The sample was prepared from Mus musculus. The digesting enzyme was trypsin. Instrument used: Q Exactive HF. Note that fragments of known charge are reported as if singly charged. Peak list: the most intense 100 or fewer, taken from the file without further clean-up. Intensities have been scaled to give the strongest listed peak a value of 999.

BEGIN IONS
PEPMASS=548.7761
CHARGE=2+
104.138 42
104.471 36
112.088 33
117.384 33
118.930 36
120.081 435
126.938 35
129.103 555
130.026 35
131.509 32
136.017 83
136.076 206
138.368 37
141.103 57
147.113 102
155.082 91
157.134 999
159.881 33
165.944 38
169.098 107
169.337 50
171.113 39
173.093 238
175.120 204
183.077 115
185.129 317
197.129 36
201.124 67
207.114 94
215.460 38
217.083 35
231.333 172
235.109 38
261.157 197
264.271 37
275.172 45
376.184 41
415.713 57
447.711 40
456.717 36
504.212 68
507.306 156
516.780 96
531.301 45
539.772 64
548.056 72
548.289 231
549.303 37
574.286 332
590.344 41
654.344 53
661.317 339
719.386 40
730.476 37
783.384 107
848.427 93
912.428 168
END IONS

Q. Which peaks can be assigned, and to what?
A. 175.120 = y(1) +R, 507.306 = y(4) +GFK, 654.344 = y(5) +M[Oxidation], 783.384 = y(6) +E, 912.428 = y(7) +E, 456.717 = y(7)++, 185.129 = b(2) +AI, 590.344 = y(5)-CH4SO, 719.386 = y(6)-CH4SO, 848.427 = y(7)-CH4SO, 447.711 = y(7)-H2O++, 157.134 = a(2), 516.780 = prec-CH4SO++, 539.772 = prec-H2O++, 112.088 = imm R-NH3, 120.081 = imm F

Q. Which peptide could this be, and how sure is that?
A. AIEEM[Oxidation]GFKR (secure, 99%)

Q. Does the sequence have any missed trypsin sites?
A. The number of missed sites is 1: after K8.

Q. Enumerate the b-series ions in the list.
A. b2.

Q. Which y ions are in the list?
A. y1, y4, y5, y6 and y7.